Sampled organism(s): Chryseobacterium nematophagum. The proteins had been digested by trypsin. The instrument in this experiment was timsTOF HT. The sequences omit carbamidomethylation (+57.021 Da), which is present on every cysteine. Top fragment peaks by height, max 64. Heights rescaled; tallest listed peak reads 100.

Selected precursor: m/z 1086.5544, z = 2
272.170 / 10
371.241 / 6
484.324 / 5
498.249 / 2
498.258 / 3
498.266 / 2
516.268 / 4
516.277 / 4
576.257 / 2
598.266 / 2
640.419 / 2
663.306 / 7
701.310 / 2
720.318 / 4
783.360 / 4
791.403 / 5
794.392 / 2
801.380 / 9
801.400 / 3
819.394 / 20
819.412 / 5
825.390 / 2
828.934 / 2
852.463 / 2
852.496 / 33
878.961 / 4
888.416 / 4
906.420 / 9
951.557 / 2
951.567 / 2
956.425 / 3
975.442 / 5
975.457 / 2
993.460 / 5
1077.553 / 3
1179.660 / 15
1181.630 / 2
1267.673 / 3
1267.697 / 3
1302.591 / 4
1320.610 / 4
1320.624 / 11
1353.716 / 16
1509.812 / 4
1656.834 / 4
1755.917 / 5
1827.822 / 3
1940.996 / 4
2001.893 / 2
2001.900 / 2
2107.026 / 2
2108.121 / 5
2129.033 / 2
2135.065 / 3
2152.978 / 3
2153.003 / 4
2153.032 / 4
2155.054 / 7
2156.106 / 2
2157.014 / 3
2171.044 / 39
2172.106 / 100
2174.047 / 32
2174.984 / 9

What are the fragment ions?
y2 272.170 | y3 371.241 | y4 484.324 | y6 640.419 | y8 852.496 | y9 951.567 | y11 1179.660 | y13 1353.716 | y15 1509.812 | y16 1656.834 | y16++ 828.934 | y17 1755.917 | b5 516.268 | b6 663.306 | b7 720.318 | b8 819.394 | b9 906.420 | b10 993.460 | b13 1320.624 | b5-H2O 498.258 | b8-H2O 801.380 | b9-H2O 888.416 | b10-H2O 975.442 | b13-H2O 1302.591 | a8 791.403 | precursor-H2O++ 1077.553 | precursor 2172.106

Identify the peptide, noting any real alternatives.
STLDVM(ox)GVSSPMVPDGVLVPR
Conf.: 99%
Next best: nothing close

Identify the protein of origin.
Uncharacterized protein (D1632_01880, A0A3M7LDC3), residues 29 to 49.

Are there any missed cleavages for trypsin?
None present.